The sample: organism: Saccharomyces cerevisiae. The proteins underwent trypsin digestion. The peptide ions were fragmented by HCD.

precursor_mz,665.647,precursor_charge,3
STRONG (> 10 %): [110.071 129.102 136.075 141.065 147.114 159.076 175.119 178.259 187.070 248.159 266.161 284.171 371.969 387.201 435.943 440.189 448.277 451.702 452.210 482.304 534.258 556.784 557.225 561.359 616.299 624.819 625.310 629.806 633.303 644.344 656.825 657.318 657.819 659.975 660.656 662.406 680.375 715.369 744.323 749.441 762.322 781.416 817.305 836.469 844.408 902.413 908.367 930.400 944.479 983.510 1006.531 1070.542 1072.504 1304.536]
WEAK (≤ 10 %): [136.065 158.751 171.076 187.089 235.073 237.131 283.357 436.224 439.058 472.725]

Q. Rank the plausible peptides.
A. QDSKDSTYSM(+15.99)SSTLSLTK, 99%

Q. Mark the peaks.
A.
ion	m/z
y1 +K	147.11
y2 +T	248.16
y4 +SL	448.28
y5 +L	561.36
y6 +T	662.41
y7 +S	749.44
y8 +S	836.47
y9 +M(+15.99)	983.51
y10 +S	1070.54
b7	762.32
y1-H2O	129.10
b5-NH3	557.23
b7-H2O	744.32
b8-NH3	908.37
precursor-NH3³⁺	659.98
Imm-Y	136.08

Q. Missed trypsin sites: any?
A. missed=1; after K4.

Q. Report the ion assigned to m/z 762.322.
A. The ion b7 accounts for m/z 762.322: the first 7 residues (QDSKDST), charge 1+.

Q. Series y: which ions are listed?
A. y1, y2, y4, y5, y6, y7, y8, y9 and y10.

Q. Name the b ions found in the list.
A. b7.